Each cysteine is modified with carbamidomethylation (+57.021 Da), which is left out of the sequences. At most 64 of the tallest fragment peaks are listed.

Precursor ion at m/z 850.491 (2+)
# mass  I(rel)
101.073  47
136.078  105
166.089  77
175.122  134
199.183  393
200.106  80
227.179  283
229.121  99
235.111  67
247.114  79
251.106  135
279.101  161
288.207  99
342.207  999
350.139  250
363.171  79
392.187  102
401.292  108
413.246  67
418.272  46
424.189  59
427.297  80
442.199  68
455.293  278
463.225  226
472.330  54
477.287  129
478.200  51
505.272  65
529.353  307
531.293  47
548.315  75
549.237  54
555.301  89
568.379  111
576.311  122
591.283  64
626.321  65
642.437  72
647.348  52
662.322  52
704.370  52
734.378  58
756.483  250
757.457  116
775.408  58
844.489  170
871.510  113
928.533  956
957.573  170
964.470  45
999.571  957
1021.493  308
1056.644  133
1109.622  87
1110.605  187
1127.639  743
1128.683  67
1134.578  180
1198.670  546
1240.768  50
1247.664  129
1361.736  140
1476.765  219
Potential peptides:
* ETGATLAVLSPIEGITK: probable
Formula: C75H130N18O26 | Theoretical neutral mass: 1698.9404 Da | Share of listed intensity explained: 7% | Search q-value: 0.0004 | Precursor neutral mass: 1698.967 Da
Assigned peaks:
  418.27 y4
  442.20 b5-H2O
  626.32 b7-H2O
  757.46 y7
  844.49 y8
  957.57 y9
  1056.64 y10
  1240.77 y12

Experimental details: Sample conditions: material: bacterial cells; medium: meat simulation medium; time: exponential growth phase. Protein digestion was performed with trypsin. MS instrument: Q Exactive HF-X | fragmentation: HCD.